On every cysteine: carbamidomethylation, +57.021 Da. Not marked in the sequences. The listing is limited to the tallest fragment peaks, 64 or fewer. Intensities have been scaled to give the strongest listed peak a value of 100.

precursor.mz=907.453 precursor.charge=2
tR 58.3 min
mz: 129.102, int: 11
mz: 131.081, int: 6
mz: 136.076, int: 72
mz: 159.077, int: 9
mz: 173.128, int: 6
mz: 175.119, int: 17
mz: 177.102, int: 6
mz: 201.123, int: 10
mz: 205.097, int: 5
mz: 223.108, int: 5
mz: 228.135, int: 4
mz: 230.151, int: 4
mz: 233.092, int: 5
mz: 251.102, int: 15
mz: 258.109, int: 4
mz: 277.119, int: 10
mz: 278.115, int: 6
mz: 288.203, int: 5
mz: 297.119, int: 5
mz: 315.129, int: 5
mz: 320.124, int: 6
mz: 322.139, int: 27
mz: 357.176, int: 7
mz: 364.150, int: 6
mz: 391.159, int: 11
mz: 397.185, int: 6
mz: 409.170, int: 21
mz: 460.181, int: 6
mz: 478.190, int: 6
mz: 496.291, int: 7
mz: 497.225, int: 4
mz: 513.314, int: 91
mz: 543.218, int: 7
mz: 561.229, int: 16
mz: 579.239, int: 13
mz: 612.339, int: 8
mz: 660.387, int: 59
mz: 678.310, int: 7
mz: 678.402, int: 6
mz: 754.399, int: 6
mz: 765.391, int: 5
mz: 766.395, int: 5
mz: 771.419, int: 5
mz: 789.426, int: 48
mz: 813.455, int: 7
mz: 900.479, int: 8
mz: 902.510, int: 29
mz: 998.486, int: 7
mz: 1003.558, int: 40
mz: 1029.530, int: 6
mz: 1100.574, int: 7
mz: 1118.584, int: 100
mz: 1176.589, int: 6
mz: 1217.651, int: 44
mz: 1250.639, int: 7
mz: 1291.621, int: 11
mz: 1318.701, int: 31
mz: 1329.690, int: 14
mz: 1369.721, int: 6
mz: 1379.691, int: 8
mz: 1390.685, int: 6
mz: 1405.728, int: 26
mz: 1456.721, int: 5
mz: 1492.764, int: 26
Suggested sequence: SAYSSTVDTLEFPQIR
Confidence in the match: near certain
Modifications: none | Monoisotopic mass: 1812.8894 Da | Explained intensity: 77% | Cleavages seen: 13 of 15 | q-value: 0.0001 | From protein: ATP-citrate synthase (PSYICH_LOCUS3022, A0A9P0CK62) | Protein positions: 575-590 | Precursor neutral mass: 1812.891 Da
Fragment annotation: 131.081 = a2, 136.076 = immonium Y, 159.077 = b2, 173.128 = int TV-CO, 175.119 = y1, 201.123 = int TV, 223.108 = int YS-CO, 233.092 = int YS-H2O, 251.102 = int YS, 277.119 = int EF, 288.203 = y2, 322.139 = b3, 391.159 = b4-H2O, 409.170 = b4, 478.190 = b5-H2O, 496.291 = y4-NH3, 513.314 = y4, 579.239 = b6-H2O, 660.387 = y5, 678.310 = b7-H2O, 771.419 = y6-H2O, 789.426 = y6, 902.510 = y7, 1003.558 = y8, 1100.574 = y9-H2O, 1118.584 = y9, 1217.651 = y10, 1318.701 = y11, 1405.728 = y12, 1492.764 = y13

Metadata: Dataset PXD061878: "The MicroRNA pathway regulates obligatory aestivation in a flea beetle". Species of origin: Psylliodes chrysocephalus. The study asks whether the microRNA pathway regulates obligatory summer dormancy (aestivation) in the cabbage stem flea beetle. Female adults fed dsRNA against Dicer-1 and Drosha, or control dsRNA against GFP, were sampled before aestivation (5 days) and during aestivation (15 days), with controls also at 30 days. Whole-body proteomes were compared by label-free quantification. Sample details: material: whole body, adult females (pool of 4). Digestion protease: trypsin. Instrument: Q Exactive, HCD.